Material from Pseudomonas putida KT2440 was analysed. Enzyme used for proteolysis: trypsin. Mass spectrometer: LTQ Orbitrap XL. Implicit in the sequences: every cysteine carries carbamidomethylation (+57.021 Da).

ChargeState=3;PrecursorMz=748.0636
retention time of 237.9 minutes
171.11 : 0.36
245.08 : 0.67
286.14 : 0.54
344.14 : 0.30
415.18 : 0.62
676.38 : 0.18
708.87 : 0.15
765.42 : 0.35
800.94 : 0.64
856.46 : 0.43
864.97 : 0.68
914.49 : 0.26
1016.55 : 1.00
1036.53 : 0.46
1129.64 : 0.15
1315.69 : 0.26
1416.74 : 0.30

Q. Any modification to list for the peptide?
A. No modifications to list.

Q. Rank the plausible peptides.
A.
1) AVDEVQALTADLPKDLGSMLR (near certain)

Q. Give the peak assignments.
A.
171.11	b2
245.08	internal-DE
286.14	b3
344.14	internal-VDE
415.18	b4
676.38	y6
708.87	y13^2+
765.42	y14^2+
800.94	y15^2+
856.46	y16-17^2+
864.97	y16^2+
914.49	y17^2+
1016.55	y9
1036.53	y19^2+
1129.64	y10
1315.69	y12
1416.74	y13

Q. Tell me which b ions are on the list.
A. b2, b3 and b4.

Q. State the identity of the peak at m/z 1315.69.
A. At m/z 1315.69: y12, corresponding to the last 12 residues (ADLPKDLGSMLR), charge 1+.

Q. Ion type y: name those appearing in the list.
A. y6, y9, y10, y12, y13, y14, y15, y16, y17 and y19.